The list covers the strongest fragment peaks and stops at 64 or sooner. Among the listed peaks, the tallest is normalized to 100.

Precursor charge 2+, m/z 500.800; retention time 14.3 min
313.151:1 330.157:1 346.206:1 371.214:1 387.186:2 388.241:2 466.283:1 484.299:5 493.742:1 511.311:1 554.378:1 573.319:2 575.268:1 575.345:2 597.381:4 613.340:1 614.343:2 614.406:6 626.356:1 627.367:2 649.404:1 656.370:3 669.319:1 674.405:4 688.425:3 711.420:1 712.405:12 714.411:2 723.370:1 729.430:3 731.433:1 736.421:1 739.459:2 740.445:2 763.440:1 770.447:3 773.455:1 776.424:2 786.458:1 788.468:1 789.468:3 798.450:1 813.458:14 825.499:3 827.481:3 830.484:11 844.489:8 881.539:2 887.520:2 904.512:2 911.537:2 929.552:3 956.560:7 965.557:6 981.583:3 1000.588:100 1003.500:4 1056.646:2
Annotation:
371.214: y3-NH3
387.186: b4
388.241: y3
484.299: y4-NH3
597.381: y5-NH3
614.406: y5
711.420: y6-H2O
712.405: y6-NH3
729.430: y6
813.458: y7-NH3
830.484: y7
911.537: y8-H2O
929.552: y8
1000.588: precursor
Plausible peptides:
1. AVTDLLGRR, very strong, 99%
Formula: C42H77N15O13
Theoretical neutral mass: 999.5825 Da
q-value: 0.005
Organism: Mus musculus
Observed mass: 999.585 Da

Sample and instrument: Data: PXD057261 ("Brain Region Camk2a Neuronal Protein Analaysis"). Species sampled: Mus musculus. Brain tissue sonicated in urea/SDS lysis buffer, lipid and nucleic acid removal, pre-clearing, enrichment of azide-labelled proteins on DBCO agarose beads, digestion, desalting; nanoElute C18 25 cm, 32 min gradient, timsTOF Pro DDA-PASEF. Conditions of this sample: extract: BONCAT-labelled protein enrichment (DBCO beads). The enzyme used for digestion was trypsin. The instrument in this experiment was timsTOF Pro.